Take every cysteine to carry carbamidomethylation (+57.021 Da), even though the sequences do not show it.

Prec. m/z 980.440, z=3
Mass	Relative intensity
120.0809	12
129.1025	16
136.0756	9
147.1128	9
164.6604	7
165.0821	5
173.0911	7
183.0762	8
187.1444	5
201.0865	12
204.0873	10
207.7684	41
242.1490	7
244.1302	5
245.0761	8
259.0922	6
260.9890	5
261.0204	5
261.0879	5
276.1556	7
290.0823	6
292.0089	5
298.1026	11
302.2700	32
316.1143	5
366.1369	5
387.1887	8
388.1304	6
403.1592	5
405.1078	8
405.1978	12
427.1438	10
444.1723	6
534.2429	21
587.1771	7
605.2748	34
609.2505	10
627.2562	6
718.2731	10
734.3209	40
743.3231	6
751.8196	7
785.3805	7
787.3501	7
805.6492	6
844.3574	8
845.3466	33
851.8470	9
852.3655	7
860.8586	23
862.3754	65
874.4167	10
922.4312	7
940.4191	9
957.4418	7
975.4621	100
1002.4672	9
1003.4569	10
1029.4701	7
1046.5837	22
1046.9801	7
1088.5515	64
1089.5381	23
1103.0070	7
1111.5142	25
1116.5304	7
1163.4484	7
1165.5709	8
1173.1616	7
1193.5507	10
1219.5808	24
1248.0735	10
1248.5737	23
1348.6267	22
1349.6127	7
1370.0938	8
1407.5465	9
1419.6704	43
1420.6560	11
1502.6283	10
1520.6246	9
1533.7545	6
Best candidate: EADECIESEDKTLAEMLLQEAEEEK 99%
Modifications: only the fixed ones
Formula: C120H195N29O52S2
Calculated monoisotopic mass: 2938.2947 Da
Cleavages seen: 17 of 24
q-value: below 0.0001
Source protein: Olfactomedin-like protein 1 (OLFML1, Q6UWY5)
Position in protein: 107-131
Species: Homo sapiens
Observed mass: 2938.298 Da
Order not shown by the fragments: E1-A2, C5-I6, E7-T12
Assigned peaks: y8 (975.4621); y7 (862.3754); y9 (1088.5515); y12 (1419.6704); y6 (734.3209); y5 (605.2748); y7-NH3 (845.3466); y19++ (1111.5142); y10 (1219.5808); y21++ isotope (1248.5737); b15++ (860.8586); y11 (1348.6267); y4 (534.2429); y1-H2O (129.1025); y3 (405.1978); b2 (201.0865); b3-H2O (298.1026); b6 (718.2731); b13-H2O (1502.6283); b4-H2O (427.1438); y21++ (1248.0735); b13 (1520.6246); b15-H2O++ (851.8470); y1 (147.1128); b12 (1407.5465); y23++ (1370.0938); internal DE (245.0761); y3-H2O (387.1887); b2-H2O (183.0762); internal DEC (405.1078); y7-H2O (844.3574); b15-NH3++ (852.3655); a2 (173.0911); y2 (276.1556); y19-NH3++ (1103.0070); b14-H2O++ (787.3501); internal LQ (242.1490); y8-H2O (957.4418); b5-H2O (587.1771); b13-H2O++ (751.8196); internal EE (259.0922); internal EC (290.0823); b3 (316.1143); internal EM (261.0879); internal DK (244.1302)

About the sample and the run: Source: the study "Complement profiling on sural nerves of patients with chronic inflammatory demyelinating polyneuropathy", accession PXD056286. Organism: Homo sapiens. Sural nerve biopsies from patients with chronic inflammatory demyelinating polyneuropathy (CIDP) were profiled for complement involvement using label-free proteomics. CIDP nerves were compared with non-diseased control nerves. Sample details: material: sural nerve. The protein sample was treated with trypsin for digestion. The mass spectrometer used was Q Exactive HF, with HCD as the fragmentation method.